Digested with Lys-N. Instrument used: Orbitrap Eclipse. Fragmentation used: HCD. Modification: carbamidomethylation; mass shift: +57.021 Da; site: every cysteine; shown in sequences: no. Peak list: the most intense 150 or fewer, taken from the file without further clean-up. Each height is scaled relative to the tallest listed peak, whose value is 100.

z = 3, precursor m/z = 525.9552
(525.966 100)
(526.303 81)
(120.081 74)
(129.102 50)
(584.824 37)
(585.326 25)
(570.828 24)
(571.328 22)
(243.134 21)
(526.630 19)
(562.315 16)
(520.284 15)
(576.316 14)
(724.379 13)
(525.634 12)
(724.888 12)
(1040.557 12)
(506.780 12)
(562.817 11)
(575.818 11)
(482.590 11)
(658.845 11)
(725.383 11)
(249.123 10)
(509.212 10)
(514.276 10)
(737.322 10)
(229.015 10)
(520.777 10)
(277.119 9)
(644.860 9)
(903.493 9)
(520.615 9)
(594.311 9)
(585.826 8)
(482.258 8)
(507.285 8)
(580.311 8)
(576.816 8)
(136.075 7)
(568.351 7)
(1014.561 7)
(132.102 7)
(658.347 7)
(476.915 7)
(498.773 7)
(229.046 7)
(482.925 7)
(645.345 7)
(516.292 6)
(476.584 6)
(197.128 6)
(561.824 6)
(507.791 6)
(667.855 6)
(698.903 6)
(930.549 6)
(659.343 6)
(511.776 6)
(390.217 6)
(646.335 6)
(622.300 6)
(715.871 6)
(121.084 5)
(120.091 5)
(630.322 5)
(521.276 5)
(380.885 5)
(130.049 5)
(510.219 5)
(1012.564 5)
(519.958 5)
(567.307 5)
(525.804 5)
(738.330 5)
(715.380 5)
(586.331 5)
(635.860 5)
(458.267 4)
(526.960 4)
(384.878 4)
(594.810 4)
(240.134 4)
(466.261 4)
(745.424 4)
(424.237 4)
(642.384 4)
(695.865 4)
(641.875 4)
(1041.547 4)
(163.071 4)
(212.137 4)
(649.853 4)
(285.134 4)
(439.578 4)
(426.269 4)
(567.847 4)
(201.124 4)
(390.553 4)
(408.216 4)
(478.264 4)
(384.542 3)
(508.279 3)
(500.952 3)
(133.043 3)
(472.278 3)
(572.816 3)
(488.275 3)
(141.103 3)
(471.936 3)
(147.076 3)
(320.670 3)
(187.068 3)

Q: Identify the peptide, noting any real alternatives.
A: KGTVSSRITTHFEL (prob. 0.99)

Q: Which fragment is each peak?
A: 120.081 is Imm-F, 121.084 is Imm-F+i, 132.102 is y1, 243.134 is y2-H2O, 408.216 is y3, 458.267 is internal-SRIT, 516.292 is b10(2+), 519.958 is precursor-H2O(3+), 520.284 is precursor-NH3(3+), 520.615 is precursor-NH3(3+)+i, 575.818 is b11-H2O(2+), 576.316 is b11-NH3(2+), 576.816 is b11-NH3(2+)+i, 584.824 is b11(2+), 585.326 is b11(2+)+i, 585.826 is b11(2+)+2i, 586.331 is b11(2+)+3i, 645.345 is y11(2+), 649.853 is b12-NH3(2+), 658.347 is b12(2+), 658.845 is b12(2+)+i, 659.343 is b12(2+)+2i, 695.865 is y12(2+), 715.380 is y13-H2O(2+), 715.871 is y13-NH3(2+), 724.379 is y13(2+), 930.549 is b9, 1014.561 is b10-NH3
Another precursor seems to contribute: KTPVPSDIDISRSC (3+, m/z 525.60): 426.269 is b4, 509.212 is y4, 622.300 is y5, 725.383 is b7, 737.322 is y6